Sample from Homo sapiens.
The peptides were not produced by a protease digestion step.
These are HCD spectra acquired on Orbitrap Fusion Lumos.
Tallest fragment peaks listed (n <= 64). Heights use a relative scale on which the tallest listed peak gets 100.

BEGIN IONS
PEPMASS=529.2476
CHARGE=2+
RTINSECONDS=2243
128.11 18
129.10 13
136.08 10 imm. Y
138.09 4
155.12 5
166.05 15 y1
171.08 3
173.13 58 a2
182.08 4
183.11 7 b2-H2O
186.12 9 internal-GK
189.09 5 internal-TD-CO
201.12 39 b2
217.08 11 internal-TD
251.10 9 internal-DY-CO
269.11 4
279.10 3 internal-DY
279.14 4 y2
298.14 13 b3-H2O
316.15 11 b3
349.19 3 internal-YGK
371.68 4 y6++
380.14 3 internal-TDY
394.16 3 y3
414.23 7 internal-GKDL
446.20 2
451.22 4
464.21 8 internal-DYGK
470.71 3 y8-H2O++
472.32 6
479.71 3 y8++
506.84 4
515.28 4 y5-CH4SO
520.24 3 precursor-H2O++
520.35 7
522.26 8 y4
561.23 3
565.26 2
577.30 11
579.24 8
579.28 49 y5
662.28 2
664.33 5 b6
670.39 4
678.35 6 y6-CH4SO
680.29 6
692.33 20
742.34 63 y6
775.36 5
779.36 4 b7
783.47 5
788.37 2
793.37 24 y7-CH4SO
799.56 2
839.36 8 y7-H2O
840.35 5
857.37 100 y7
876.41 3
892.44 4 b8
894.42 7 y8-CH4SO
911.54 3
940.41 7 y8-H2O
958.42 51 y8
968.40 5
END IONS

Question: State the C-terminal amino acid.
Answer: M, that is, methionine.

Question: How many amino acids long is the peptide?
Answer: A total of 9 residues.

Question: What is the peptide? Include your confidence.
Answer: {"VTDYGKDLM[Oxidation]": 0.99}

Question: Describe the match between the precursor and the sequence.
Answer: The error is +0.8 ppm, given a calculated m/z of 529.2472.

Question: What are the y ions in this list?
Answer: y1, y2, y3, y4, y5, y6, y7 and y8.

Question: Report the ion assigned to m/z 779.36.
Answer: Ion: b7. m/z: 779.36. Corresponds to the first 7 residues (VTDYGKD), charge 1+.